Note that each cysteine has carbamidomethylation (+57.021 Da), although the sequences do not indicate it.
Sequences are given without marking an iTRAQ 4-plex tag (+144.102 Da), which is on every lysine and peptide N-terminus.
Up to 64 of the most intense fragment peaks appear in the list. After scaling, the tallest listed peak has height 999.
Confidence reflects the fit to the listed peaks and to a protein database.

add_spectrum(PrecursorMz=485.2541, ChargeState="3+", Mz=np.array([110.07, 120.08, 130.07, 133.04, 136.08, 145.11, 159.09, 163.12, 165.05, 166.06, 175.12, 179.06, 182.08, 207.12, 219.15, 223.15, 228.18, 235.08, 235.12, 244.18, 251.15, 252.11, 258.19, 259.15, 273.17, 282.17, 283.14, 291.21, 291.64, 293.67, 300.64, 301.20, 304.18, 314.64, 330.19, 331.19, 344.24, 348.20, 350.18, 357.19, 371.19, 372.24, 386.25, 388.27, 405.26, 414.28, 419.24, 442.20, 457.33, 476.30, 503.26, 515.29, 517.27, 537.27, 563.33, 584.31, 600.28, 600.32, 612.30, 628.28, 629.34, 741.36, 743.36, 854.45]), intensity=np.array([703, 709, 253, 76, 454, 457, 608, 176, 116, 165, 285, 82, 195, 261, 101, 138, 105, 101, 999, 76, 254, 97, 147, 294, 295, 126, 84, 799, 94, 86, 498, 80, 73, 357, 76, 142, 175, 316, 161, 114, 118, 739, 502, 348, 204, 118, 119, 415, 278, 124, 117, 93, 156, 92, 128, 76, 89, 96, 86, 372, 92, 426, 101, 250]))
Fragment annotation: 182.08 y1 +Y | 503.26 y4 +HLA | 600.32 y5 +P | 282.17 b1 +H | 442.20 b2 +C | 628.28 b3 +W | 314.64 b3 2+ | 741.36 b4 +L | 371.19 b4 2+ | 854.45 b5 +L | 600.28 a3 | 348.20 int. LPH | 419.24 int. PHLA | 110.07 imm(H) | 133.04 imm(C(cam)) | 136.08 imm(Y) | 159.09 imm(W) | 145.11 intact tag
Shortlist:
  HCWLLPHLAY: 99%
Theoretical neutral mass: 1452.7458 Da
Matched intensity: 34%
Cleavages seen: 7 of 9
Protein's organism: Mus musculus
Residues whose order the peaks leave open: H7-A9

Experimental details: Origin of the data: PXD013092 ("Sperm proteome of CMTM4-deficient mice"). The origin of the sample is Mus musculus. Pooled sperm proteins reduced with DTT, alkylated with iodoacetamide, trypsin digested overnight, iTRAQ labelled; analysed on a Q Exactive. Sample conditions: material: sperm; itraq mix: Cmtm4 knockout and wild type. Digestion of the proteins employed trypsin. Data acquired on Q Exactive.